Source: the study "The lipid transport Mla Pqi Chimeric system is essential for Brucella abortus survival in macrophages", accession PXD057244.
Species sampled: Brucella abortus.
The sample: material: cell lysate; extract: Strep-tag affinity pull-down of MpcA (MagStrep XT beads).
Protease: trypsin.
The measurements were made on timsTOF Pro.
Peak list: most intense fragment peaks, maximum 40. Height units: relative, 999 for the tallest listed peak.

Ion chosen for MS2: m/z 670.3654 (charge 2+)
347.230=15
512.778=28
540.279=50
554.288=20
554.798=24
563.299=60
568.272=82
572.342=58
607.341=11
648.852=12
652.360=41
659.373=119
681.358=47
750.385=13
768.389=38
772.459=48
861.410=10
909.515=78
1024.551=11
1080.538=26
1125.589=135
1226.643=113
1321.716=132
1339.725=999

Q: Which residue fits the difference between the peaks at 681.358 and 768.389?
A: Between the peaks lies a gap of 87.031, matching serine (S), for which the residue mass is 87.032.

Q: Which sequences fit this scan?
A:
  ITTDHISPAGSIK (0.99)

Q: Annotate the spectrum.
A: [(347.230, "y3 +SIK"), (572.342, "y6 +PAG"), (659.373, "y7 +S"), (772.459, "y8 +I"), (909.515, "y9 +H"), (1024.551, "y10 +D"), (512.778, "y10(2+)"), (1125.589, "y11 +T"), (563.299, "y11(2+)"), (1226.643, "y12 +T"), (568.272, "b5"), (681.358, "b6 +I"), (768.389, "b7 +S"), (1080.538, "b11"), (554.288, "y11-H2O(2+)"), (750.385, "b7-H2O"), (540.279, "a5"), (1339.725, "prec")]

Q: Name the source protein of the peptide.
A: Aconitate hydratase (acnA, Q57FS8), residues 674 to 686.

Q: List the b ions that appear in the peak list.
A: b5, b6, b7 and b11.

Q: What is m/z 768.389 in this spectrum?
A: At m/z 768.389: b7, corresponding to the first 7 residues (ITTDHIS), charge 1+.

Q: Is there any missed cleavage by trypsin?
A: No missed cleavages.